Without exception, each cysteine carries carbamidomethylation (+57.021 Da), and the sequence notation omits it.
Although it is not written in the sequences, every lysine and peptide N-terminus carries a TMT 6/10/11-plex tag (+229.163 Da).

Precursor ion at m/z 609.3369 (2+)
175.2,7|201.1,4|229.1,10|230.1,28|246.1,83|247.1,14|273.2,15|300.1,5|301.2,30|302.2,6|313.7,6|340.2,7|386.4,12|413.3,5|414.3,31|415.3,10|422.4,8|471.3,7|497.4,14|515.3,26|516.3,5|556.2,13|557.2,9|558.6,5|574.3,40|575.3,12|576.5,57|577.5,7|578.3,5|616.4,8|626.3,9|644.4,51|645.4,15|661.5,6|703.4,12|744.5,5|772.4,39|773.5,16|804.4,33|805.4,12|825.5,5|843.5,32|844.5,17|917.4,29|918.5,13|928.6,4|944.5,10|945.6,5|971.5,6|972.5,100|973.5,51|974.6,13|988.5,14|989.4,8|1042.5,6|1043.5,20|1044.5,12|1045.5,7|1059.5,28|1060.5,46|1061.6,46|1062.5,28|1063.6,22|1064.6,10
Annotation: 175.2 -> y1, 246.1 -> y2, 574.3 -> y5, 703.4 -> y6, 804.4 -> y7, 917.4 -> y8, 301.2 -> b1, 414.3 -> b2, 515.3 -> b3, 644.4 -> b4, 772.4 -> b5, 843.5 -> b6, 972.5 -> b7, 1043.5 -> b8, 229.1 -> y2-NH3, 556.2 -> y5-H2O, 497.4 -> b3-H2O, 626.3 -> b4-H2O, 825.5 -> b6-H2O, 273.2 -> a1, 386.4 -> a2, 616.4 -> a4, 744.5 -> a5, 944.5 -> a7, 415.3 -> b2 isotope, 516.3 -> b3 isotope, 575.3 -> y5 isotope, 645.4 -> b4 isotope, 773.5 -> b5 isotope, 805.4 -> y7 isotope, 844.5 -> b6 isotope, 918.5 -> y8 isotope, 973.5 -> b7 isotope, 1044.5 -> b8 isotope
Candidate peptides:
- ALTEQAEAR	0.99
Mods: only the fixed ones
Chemical formula: C48[13C]4H89N14[15N]O18
Calculated monoisotopic mass: 1216.6615 Da
Bonds covered: 8 of 8
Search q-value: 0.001
From protein: Large ribosomal subunit protein eL19 domain-containing protein (PCAL00307_LOCUS18394, A0A6S8XEU5)
Residues whose order the peaks leave open: none

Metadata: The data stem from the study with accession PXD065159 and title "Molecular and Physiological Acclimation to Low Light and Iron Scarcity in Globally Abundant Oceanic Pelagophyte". The sample material stems from Pelagomonas calceolata. The study examines how the marine pelagophyte Pelagomonas calceolata acclimates to combined iron and light limitation. Cultures grown at high or low light and iron replete, deplete, or iron-resupplied were sampled at day and night for TMT-labelled proteomics, pooled into five TMT 10-plex sets with internal reference channels and fractionated by high-pH chromatography. Sample conditions: strain: CCMP1756; material: cells; medium: Aquil synthetic seawater; mixed conditions: iron replete, deplete and resupply at high and low light, day and night, plus pooled reference; fraction: 10. Proteolytic enzyme: trypsin. Instrument and fragmentation method: LTQ Orbitrap Velos, CID. The fragment scans are low resolution (about ±0.5 m/z).